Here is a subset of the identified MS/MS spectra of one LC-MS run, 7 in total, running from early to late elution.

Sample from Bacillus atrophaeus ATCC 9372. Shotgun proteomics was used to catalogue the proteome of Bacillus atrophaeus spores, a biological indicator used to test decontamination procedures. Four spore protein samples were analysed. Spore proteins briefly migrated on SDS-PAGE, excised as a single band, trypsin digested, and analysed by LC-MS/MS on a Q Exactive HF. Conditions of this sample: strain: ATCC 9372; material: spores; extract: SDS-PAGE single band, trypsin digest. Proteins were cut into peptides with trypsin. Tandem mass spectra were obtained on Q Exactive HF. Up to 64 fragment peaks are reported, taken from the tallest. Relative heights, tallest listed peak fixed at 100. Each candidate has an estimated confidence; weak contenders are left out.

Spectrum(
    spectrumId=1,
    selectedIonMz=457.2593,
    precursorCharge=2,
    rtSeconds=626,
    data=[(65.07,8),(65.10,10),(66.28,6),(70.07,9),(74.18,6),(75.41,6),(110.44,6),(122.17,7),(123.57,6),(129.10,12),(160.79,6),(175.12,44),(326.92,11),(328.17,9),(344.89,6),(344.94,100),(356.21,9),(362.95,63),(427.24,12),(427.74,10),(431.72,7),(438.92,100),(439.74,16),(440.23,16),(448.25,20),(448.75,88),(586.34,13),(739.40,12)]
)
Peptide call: GGGRKPWR
How sure: 0.90
Modified residues: none
Error: -0.2 ppm
Share of listed intensity explained: 32%
Source protein: Large ribosomal subunit protein uL4 (rplD, A0ABM5M3N9)
Neutral mass: 912.504 Da
Order not fixed by the main ion series: G1-R4, K5-W7
Fragment ions:
m/z 70.07: imm P
m/z 175.12: y1
m/z 328.17: b4
m/z 448.25: precursor-H2O++
m/z 448.75: precursor-NH3++
m/z 586.34: y4
m/z 739.40: b7

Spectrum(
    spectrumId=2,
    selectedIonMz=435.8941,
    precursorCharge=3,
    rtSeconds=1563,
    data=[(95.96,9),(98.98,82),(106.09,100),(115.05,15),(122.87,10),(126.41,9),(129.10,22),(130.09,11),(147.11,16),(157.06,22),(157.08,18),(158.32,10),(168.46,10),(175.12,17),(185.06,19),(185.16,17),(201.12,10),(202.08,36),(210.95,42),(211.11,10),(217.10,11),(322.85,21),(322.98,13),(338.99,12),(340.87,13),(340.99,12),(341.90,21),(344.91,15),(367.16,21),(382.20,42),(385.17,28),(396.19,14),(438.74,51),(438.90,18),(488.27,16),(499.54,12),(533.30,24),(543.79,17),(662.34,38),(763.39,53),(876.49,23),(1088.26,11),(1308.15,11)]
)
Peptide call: SNEVLTETKER
How sure: 0.99
Modified residues: none
Error: +2.5 ppm
Share of listed intensity explained: 34%
Source protein: Ribosome-recycling factor (frr, A0ABM5LWC9)
Neutral mass: 1304.660 Da
Order not fixed by the main ion series: S1-N2, T8-E10
Fragment ions:
m/z 175.12: y1
m/z 185.06: b2-NH3
m/z 202.08: b2
m/z 382.20: y6++
m/z 438.74: y7++
m/z 488.27: y8++
m/z 533.30: y4
m/z 543.79: y9-H2O++
m/z 662.34: y5
m/z 763.39: y6
m/z 876.49: y7

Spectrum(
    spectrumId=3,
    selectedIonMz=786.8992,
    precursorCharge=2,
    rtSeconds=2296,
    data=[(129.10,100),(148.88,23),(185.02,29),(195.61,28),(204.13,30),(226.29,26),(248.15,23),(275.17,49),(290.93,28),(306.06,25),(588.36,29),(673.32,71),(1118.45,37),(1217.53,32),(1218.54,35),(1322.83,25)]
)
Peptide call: KVKVEDSDSYFAGK
How sure: 0.90
Modified residues: none
Error: +0.5 ppm
Share of listed intensity explained: 60%
Source protein: DNA ligase (ligA, A0ABN3Z7M8)
Neutral mass: 1571.784 Da
Order not fixed by the main ion series: K1-V2, E5-F11, G13-K14
Fragment ions:
m/z 129.10: y1-H2O
m/z 204.13: y2
m/z 275.17: y3
m/z 673.32: y12++
m/z 1118.45: y10
m/z 1217.53: y11
m/z 1218.54: y11 isotope

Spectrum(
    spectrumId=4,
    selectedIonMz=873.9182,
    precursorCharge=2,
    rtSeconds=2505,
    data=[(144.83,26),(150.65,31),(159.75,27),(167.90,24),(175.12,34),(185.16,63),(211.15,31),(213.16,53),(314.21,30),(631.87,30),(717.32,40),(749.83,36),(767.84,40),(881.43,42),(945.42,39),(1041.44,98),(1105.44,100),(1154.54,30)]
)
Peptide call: VITTNIC(+57.02)GSDQHM(+15.99)VR
How sure: 0.90
Modified residues: carbamidomethylation on C7 and oxidation on M13
Error: +1.7 ppm
Share of listed intensity explained: 61%
Source protein: Dehydrogenase (BATR1942_18190, A0ABM5M369)
Neutral mass: 1745.822 Da
Order not fixed by the main ion series: V1-I2, T4-I6, G8-V14
Fragment ions:
m/z 175.12: y1
m/z 185.16: a2
m/z 213.16: b2
m/z 314.21: b3
m/z 717.32: y12++
m/z 767.84: y13++
m/z 881.43: y8-CH4SO
m/z 945.42: y8
m/z 1105.44: y9
m/z 1154.54: y10-CH4SO

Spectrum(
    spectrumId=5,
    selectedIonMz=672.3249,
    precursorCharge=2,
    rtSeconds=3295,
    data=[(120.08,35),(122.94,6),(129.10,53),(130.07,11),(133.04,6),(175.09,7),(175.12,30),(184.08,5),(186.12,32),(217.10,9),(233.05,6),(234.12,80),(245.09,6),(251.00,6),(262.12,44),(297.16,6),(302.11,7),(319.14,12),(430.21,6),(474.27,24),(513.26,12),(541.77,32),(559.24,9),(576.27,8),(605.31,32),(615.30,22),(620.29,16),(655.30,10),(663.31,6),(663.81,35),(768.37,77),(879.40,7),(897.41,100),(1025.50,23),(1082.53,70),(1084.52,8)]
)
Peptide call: NFGKEYMGIER
How sure: 0.99
Modified residues: none
Error: +0.9 ppm
Share of listed intensity explained: 82%
Source protein: thioredoxin-dependent peroxiredoxin (BATR1942_01935, A0ABM5LUJ2)
Neutral mass: 1342.635 Da
Order not fixed by the main ion series: G8-E10
Fragment ions:
m/z 120.08: imm F
m/z 175.12: y1
m/z 186.12: internal GK
m/z 234.12: a2
m/z 245.09: b2-NH3
m/z 262.12: b2
m/z 302.11: b3-NH3
m/z 319.14: b3
m/z 430.21: b4-NH3
m/z 474.27: y4
m/z 513.26: y8++
m/z 541.77: y9++
m/z 576.27: b5
m/z 605.31: y5
m/z 615.30: y10++
m/z 663.31: precursor-H2O++
m/z 663.81: precursor-NH3++
m/z 768.37: y6
m/z 879.40: y7-H2O
m/z 897.41: y7
m/z 1025.50: y8
m/z 1082.53: y9

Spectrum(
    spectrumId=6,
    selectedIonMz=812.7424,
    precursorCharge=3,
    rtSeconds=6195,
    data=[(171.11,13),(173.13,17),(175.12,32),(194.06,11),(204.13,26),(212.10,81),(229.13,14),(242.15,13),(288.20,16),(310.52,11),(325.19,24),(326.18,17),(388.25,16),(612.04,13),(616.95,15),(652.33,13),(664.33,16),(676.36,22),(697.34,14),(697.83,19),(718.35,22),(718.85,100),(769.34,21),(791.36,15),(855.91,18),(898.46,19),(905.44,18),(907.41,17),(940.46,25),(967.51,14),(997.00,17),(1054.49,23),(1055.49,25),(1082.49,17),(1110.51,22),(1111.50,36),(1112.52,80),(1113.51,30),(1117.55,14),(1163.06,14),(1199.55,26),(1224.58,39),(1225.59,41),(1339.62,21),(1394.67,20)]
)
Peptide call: LGASDLAVSEVGLGC(+57.02)MSLGTEKNK
How sure: 0.90
Modified residues: carbamidomethylation on C15
Error: +0.7 ppm
Share of listed intensity explained: 19%
Source protein: NADPH-dependent aldo-keto reductase (BATR1942_10100, A0ABM5LYE0)
Neutral mass: 2435.205 Da
Order not fixed by the main ion series: L1-G2, S4-D5, A7-V11, G12-L13, G14-L18, G19-K24
Fragment ions:
m/z 171.11: b2
m/z 242.15: b3
m/z 676.36: y6
m/z 697.83: y13++
m/z 940.46: y18++
m/z 997.00: y19++
m/z 1224.58: y11
m/z 1225.59: y11 isotope
m/z 1394.67: y13

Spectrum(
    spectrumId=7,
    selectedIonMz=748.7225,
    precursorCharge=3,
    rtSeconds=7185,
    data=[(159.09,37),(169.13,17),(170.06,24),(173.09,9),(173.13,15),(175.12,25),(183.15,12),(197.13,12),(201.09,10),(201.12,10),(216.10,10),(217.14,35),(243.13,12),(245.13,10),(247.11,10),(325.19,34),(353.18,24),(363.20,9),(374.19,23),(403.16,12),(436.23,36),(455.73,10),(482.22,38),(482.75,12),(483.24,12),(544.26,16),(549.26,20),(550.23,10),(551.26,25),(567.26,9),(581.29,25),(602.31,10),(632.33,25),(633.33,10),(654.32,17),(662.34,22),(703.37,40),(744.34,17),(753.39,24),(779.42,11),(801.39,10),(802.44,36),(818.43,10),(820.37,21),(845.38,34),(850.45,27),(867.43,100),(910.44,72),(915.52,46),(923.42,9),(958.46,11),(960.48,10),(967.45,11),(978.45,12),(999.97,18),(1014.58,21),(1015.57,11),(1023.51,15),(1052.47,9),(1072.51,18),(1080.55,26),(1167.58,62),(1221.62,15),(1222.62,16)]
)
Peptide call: APIEGWVNPLSGLYPVDFNR
How sure: 0.99
Modified residues: none
Error: +3.6 ppm
Share of listed intensity explained: 41%
Source protein: Inner spore coat protein (BATR1942_18400, A0ABM5M311)
Neutral mass: 2243.146 Da
Order not fixed by the main ion series: A1-W6, P9-L10, P15-V16, F18-N19
Fragment ions:
m/z 159.09: imm W
m/z 175.12: y1
m/z 325.19: internal NPL
m/z 374.19: y6++
m/z 436.23: y3
m/z 455.73: y7++
m/z 551.26: y4
m/z 632.33: y11-NH3++
m/z 654.32: b6
m/z 753.39: b7
m/z 867.43: b8
m/z 910.44: y7
m/z 1023.51: y8
m/z 1080.55: y9
m/z 1167.58: y10
m/z 1221.62: b12
m/z 1222.62: b12 isotope